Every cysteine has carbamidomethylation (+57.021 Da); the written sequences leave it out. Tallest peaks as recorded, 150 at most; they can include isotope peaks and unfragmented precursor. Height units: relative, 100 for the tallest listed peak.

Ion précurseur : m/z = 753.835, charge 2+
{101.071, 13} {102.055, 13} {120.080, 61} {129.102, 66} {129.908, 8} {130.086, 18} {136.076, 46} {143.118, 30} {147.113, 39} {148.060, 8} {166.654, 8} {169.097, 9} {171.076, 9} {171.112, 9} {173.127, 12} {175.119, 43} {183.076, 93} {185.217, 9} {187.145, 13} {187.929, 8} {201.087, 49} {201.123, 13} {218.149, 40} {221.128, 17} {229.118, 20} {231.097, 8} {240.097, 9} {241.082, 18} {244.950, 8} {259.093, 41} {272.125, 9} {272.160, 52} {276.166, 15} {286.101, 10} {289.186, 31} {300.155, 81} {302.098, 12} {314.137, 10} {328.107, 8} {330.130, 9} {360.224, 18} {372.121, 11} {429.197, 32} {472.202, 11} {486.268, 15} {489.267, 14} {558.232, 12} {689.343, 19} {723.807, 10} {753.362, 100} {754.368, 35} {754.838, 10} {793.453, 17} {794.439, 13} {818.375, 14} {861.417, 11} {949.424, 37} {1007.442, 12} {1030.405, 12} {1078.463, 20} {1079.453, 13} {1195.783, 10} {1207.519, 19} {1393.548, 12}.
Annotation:
147.11 y1
218.15 y2
289.19 y3
360.22 y4
489.27 y5
689.34 y7
818.38 y8
949.42 y9
1078.46 y10
1207.52 y11
201.09 b2
300.16 b3
429.20 b4
558.23 b5
129.10 y1-H2O
130.09 y1-NH3
201.12 y2-NH3
183.08 b2-H2O
102.06 a1
272.16 a3
143.12 AV-CO internal
171.11 AV internal
229.12 VE internal
231.10 EE-CO internal
241.08 EE-H2O internal
259.09 EE internal
272.13 EAA internal
330.13 EAE internal
Interpretation: [+42.0106]-SAVEEMEAEEAAAK
Conf.: very strong, 99%
Modified residues: acetylation on the N-terminus
Calculated monoisotopic mass: 1505.6556 Da
Explained intensity: 57%
From protein: Dickkopf-related protein 3 (DKK3, Q9UBP4)
Taxon: Homo sapiens
Measured neutral mass: 1505.655 Da
Order taken from the database: S1-A2, A8-E9

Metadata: Sample source (organism): Homo sapiens. The sample: run type: fraction series; material: post-mortem brain tissue; clinical group: dementia; fraction: ERLIC fraction 15. The peptides come from proteins digested with trypsin. Fragmentation by HCD.